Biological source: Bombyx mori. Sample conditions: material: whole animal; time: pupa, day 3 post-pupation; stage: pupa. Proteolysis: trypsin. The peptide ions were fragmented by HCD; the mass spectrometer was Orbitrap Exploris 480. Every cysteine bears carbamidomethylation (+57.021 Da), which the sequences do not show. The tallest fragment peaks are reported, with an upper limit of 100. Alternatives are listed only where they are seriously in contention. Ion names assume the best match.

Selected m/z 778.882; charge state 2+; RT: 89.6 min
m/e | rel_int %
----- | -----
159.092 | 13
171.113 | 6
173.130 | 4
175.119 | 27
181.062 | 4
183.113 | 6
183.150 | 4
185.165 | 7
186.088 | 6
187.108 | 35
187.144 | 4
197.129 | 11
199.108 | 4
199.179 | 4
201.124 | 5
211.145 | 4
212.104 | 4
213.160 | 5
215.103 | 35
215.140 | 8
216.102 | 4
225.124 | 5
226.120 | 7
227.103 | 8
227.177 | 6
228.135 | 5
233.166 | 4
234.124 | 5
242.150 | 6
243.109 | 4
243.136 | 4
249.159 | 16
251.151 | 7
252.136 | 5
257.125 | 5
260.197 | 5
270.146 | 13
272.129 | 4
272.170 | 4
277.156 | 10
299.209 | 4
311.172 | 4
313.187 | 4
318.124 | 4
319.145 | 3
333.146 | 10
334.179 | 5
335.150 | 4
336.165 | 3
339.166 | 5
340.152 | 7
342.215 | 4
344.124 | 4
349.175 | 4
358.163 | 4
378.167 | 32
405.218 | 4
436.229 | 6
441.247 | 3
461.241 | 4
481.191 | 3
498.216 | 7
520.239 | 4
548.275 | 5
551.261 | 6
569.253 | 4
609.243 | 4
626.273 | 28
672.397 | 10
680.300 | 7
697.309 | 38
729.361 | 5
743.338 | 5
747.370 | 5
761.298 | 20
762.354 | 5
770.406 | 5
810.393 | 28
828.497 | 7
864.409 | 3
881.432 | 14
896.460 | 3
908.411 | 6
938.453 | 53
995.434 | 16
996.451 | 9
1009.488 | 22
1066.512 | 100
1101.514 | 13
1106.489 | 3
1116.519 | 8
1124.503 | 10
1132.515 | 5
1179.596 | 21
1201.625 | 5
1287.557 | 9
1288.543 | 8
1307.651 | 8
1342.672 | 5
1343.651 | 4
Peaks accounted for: 171.113: int LG | 175.119: y1 | 186.088: int GAG | 187.108: a2 | 215.103: b2 | 242.150: int LGA | 249.159: int YL-CO | 257.125: int GAGA | 277.156: int YL | 313.187: int AGAL | 318.124: y2-NH3 | 334.179: int YLG | 335.150: y2 | 378.167: b3 | 481.191: y3-NH3 | 498.216: y3 | 548.275: b5 | 569.253: y4 | 609.243: y5-NH3 | 626.273: y5 | 697.309: y6 | 729.361: b8-H2O | 747.370: b8 | 810.393: y7 | 864.409: y8-NH3 | 881.432: y8 | 938.453: y9 | 1009.488: y10 | 1066.512: y11 | 1179.596: y12 | 1342.672: y13
Proposed sequence: DVYLGAGALAGAYCR (near certain)
Modified residues: only the fixed ones | Calculated mass: 1555.7453 Da | Intensity explained: 56% | Bonds covered: 13 of 14 | Precursor neutral mass: 1555.749 Da | Stretches of unproven order: D1-V2